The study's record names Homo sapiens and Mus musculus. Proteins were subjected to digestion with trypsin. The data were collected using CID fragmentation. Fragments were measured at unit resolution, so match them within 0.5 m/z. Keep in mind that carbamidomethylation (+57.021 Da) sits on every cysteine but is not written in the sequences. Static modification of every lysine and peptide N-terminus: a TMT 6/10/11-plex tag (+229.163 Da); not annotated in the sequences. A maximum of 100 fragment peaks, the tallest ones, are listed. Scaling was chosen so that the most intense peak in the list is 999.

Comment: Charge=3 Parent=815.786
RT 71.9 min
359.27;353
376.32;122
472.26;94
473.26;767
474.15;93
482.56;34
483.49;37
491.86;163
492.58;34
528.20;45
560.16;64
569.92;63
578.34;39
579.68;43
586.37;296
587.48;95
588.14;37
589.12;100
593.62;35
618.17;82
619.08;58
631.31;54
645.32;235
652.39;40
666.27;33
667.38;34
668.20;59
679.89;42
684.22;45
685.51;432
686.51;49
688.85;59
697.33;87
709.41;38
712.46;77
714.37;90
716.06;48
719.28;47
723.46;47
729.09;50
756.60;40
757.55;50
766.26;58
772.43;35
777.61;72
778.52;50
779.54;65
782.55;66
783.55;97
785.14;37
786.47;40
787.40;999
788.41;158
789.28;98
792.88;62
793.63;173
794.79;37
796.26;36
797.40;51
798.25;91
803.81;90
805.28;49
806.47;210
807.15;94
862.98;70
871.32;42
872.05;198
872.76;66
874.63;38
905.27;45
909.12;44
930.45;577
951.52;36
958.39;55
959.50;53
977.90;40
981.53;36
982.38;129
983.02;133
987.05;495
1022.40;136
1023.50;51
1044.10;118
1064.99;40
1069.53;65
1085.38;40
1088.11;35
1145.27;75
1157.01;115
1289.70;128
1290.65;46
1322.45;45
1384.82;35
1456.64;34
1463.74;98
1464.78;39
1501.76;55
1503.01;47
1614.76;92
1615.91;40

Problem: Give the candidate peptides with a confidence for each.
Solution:
1. EPPPCPDPGISSPSIVLPK (prob. 0.99)

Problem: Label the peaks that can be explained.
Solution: 359.27 -> b_1, 376.32 -> y_1, 473.26 -> y_2, 474.15 -> y_2 13C, 491.86 -> y_7 2+, 586.37 -> y_3, 587.48 -> y_3 13C, 589.12 -> b_9 2+, 645.32 -> b_10 2+, 685.51 -> y_4, 686.51 -> y_4 13C, 712.46 -> y_12 2+, 872.05 -> b_15-H2O 2+, 930.45 -> b_16 2+, 987.05 -> b_17 2+, 1022.40 -> b_7, 1023.50 -> b_7 13C, 1044.10 -> y_18 2+, 1289.70 -> b_10, 1290.65 -> b_10 13C, 1463.74 -> b_12, 1464.78 -> b_12 13C

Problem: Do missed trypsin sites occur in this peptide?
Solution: There are none.

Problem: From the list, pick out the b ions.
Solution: b1, b7, b9, b10, b12, b16 and b17.

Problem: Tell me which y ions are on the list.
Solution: y1, y2, y3, y4, y7, y12 and y18.

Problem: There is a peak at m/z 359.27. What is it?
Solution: The peak at m/z 359.27 belongs to b_1, i.e. the first residue (E), charge 1+.